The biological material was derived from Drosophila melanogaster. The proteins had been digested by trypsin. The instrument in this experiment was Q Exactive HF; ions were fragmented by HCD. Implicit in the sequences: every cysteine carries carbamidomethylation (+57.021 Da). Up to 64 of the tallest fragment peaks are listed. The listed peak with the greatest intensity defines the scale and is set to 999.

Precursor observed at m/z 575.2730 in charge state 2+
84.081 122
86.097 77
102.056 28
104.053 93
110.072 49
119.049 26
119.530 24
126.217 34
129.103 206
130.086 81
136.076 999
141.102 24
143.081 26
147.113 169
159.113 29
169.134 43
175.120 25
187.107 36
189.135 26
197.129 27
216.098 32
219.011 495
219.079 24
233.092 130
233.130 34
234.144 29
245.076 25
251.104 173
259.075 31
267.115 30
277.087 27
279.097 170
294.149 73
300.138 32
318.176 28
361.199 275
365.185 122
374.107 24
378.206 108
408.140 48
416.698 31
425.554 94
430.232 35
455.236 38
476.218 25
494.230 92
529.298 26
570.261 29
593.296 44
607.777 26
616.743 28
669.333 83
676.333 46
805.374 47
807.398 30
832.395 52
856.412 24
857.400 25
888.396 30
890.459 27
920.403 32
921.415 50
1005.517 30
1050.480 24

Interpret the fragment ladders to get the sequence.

Precursor (2+) at m/z 575.2730: neutral mass 1148.531 Da.

Here is the y series, read from the C-terminus and starting from water plus a proton (19.018):
y1 147.113: +128.095 = K
y3 318.176: +171.063 = a mass that would fit G + N
y4 455.236: +137.060 = H
y5 570.261: +115.025 = D
y6 669.333: +99.072 = V
y7 832.395: +163.062 = Y
y9 1050.480: +218.085 = a mass that would fit A + M(+15.99), or M + S
Going from the last y ion to the whole peptide (MH+): 99.06 = V

Result: V<gap 218.085>YVDH<gap 171.063>K, incomplete where a mass is shown.

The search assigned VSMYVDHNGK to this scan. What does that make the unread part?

218.085: SM, 218.073 by calculation
171.063: NG, 171.064 by calculation
The whole peptide comes to 1148.528 Da, against 1148.531 measured.

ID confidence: 99%
Labelled peaks:
imm(K-17)	84.08
imm(M)	104.05
imm(H)	110.07
y1-18	129.10
y1-17	130.09
imm(Y)	136.08
y1	147.11
a2	159.11
b2	187.11
b3-18	300.14
y3	318.18
y7^2	416.70
y4	455.24
y5	570.26
y6	669.33
y7	832.40
y9	1050.48
Probably mixed in: YDEM(ox)VEAM(ox)K (2+, m/z 574.24): b2 279.10, y2 294.15, y3 365.19, b3 408.14, y4 494.23, y5 593.30